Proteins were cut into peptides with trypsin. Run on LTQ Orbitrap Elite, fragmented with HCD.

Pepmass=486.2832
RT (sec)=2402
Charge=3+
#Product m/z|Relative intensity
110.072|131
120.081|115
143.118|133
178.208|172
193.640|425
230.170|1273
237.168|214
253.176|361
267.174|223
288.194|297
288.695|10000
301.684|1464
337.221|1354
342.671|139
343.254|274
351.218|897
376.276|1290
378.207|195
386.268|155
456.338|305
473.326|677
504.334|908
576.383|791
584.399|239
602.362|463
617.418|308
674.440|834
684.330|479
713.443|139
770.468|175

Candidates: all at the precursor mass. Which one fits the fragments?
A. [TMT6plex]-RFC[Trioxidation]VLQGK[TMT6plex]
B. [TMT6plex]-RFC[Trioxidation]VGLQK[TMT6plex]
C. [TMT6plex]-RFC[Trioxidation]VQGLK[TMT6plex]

Choice B, [TMT6plex]-RFC[Trioxidation]VGLQK[TMT6plex].

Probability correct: 90%
Peak identities: 376.276: y1; 504.334: y2; 617.418: y3; 674.440: y4; 386.268: b1; 193.640: b1++; 267.174: b2++; 684.330: b3; 342.671: b3++; 120.081: imm(F); 230.170: intact tag